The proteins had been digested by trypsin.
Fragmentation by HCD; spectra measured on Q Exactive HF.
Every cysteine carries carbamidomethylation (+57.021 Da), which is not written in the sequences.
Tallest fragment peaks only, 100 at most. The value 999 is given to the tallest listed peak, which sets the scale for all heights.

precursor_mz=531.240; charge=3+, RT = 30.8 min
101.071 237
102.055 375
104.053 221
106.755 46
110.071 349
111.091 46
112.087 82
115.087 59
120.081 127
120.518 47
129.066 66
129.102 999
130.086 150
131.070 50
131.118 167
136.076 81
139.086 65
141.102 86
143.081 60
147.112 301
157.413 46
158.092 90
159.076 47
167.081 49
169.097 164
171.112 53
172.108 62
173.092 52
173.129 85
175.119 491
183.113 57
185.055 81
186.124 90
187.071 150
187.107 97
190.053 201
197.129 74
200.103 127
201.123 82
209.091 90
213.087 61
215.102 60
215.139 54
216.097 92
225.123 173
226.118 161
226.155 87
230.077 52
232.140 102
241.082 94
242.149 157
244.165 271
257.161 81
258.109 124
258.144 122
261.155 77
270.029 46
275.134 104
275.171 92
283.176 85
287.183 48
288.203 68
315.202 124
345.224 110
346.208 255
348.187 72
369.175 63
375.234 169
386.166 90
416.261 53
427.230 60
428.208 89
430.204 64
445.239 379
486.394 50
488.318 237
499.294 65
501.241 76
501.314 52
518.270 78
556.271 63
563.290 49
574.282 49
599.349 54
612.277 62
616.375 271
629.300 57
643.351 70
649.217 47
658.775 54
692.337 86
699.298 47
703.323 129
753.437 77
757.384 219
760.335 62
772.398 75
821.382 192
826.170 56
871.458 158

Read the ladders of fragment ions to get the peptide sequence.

Precursor at m/z 531.240 and 3+, hence neutral mass 1590.698 Da.

Starting from water plus a proton (19.018), the y series reads from the C-terminus:
y1 147.112: +128.094 = K
y2 261.155: +114.043 = N
y3 348.187: +87.032 = S
y4 445.239: +97.052 = P
y5 574.282: +129.043 = E
y6 703.323: +129.041 = E
Delta mass, final y ion to intact peptide (MH+): 888.38 = a stretch that the mass alone does not identify

Reading the b ions from the N-terminus, with a proton (1.007) as the start:
b 430.204: +429.197 = a stretch that the mass alone does not identify
b 501.241: +71.037 = A
b 629.300: +128.059 = Q
b 760.335: +131.035 = M

Across the two ladders, b 760.335 to the complement of y 703.323: 129.05 = E

Sequence with mass gaps: {429.197}AQMEEEPSNK.

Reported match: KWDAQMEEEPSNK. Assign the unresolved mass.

KWD weighs 429.201, for the gap of 429.197.
Total: 1590.698 Da calculated, 1590.698 Da from the precursor.

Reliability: 0.99
Assigned peaks: 101.07 imm(Q); 102.06 imm(E); 104.05 imm(M); 129.10 y1-H2O; 130.09 y1-NH3; 147.11 y1; 158.09 b2^2+; 261.16 y2; 287.18 a2; 348.19 y3; 427.23 y4-H2O; 428.21 y4-NH3; 430.20 b3; 445.24 y4; 501.24 b4; 556.27 y5-H2O; 574.28 y5; 612.28 b5-NH3; 629.30 b5; 703.32 y6; 760.34 b6